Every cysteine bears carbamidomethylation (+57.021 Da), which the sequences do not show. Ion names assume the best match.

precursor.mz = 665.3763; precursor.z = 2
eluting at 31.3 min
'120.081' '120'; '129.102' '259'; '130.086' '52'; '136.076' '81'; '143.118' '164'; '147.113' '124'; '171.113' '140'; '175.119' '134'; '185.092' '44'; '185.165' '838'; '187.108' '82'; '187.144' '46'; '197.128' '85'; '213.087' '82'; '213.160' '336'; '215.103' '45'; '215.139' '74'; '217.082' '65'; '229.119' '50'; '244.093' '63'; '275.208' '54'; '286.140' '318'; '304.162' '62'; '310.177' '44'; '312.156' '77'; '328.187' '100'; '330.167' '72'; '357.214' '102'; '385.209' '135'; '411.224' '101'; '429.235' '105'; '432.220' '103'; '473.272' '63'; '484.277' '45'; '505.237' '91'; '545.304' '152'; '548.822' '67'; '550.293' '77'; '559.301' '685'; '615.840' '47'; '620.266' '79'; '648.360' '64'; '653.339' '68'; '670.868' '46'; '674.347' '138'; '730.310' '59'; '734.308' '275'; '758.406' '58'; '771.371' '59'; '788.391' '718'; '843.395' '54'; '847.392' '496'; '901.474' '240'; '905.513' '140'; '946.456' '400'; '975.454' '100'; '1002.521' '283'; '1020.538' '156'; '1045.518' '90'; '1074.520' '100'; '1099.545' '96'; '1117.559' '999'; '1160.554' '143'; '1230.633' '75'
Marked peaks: 129.102 y1-18; 130.086 y1-17; 147.113 y1; 185.165 a2; 213.160 b2; 275.208 y2; 550.293 y10-18^2; 559.301 y10^2; 615.840 y11^2; 905.513 y8; 1002.521 y9-18; 1020.538 y9
Candidates, best first:
1. VLPDGSLMEIKK: confident, 99%
Chemical formula: C59H104N14O18S; Mass error: +0.5 ppm; Backbone bonds with an ion: 6 of 11; Order not shown by the fragments: G5-I10
Apparently also in the isolation window: GIDVVLNDESNR (2+), giving 171.113 b2; 175.119 y1; 286.140 b3; 385.209 b4; 484.277 b5; 505.237 y4; 620.266 y5; 734.308 y6; 847.392 y7; 946.456 y8; 1160.554 y10

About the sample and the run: This one is from Arabidopsis thaliana. Experimental condition: material: whole seedlings; time: 11 days old. The proteins underwent trypsin digestion. MS instrument: Orbitrap Fusion Lumos | fragmentation: HCD.